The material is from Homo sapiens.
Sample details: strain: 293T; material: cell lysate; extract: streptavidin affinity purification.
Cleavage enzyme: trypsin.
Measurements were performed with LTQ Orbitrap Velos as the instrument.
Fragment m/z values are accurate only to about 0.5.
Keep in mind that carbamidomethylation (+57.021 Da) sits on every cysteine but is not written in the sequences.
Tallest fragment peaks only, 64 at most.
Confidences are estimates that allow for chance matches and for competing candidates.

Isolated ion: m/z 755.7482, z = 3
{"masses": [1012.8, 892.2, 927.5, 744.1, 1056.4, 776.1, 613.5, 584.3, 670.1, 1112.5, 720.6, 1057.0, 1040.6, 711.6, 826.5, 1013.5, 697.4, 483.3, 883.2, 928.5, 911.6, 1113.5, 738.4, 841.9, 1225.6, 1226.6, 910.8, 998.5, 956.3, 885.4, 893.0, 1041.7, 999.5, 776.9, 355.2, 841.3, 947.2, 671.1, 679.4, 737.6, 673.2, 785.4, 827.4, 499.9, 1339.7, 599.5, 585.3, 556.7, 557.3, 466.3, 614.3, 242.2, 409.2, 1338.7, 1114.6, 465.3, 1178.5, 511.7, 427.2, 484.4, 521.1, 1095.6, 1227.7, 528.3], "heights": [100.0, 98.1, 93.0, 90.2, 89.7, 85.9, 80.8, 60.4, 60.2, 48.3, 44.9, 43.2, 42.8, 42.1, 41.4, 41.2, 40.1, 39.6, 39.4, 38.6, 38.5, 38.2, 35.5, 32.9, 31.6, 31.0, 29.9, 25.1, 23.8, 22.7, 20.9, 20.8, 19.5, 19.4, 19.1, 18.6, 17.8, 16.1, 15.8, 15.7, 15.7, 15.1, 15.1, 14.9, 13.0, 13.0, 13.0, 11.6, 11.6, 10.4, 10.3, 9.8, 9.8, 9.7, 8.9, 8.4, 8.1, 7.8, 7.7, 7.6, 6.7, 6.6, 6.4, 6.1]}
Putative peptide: DPTLTDELLNILTELTQLSK(+8)
Estimated confidence: secure
Lower-ranked matches: n/a
Modified residues: a heavy SILAC label on K20
Molecular formula: C93[13C]6H169N21[15N]2O36
Precursor error: -0.7 ppm
Matched intensity: 75%
Backbone bonds with an ion: 14 of 19
Observed mass: 2264.223 Da
Order taken from the database: D1-L4, D6-L8
Explained peaks: 1012.8 = b18^2+; 892.2 = b16^2+; 927.5 = y8; 1056.4 = b19^2+; 776.1 = b14-18^2+; 613.5 = b11^2+; 584.3 = y5; 670.1 = b12^2+; 1112.5 = b10; 720.6 = b13^2+; 1040.6 = y9; 711.6 = b13-18^2+; 826.5 = y7; 697.4 = y6; 483.3 = y4; 883.2 = b16-18^2+; 928.5 = y8 M+1; 1113.5 = b10 M+1; 841.9 = b15^2+; 1225.6 = b11; 998.5 = b9; 956.3 = b17^2+; 885.4 = b8; 1041.7 = y9 M+1; 999.5 = b9 M+1; 355.2 = y3; 947.2 = b17-18^2+; 679.4 = y6-18; 785.4 = b14^2+; 827.4 = y7 M+1; 499.9 = b9^2+; 585.3 = y5 M+1; 556.7 = b10^2+; 466.3 = y4-17; 242.2 = y2; 409.2 = b4-18; 1338.7 = b12; 465.3 = y4-18; 427.2 = b4; 484.4 = y4 M+1; 521.1 = y9^2+; 1095.6 = b10-17; 528.3 = b5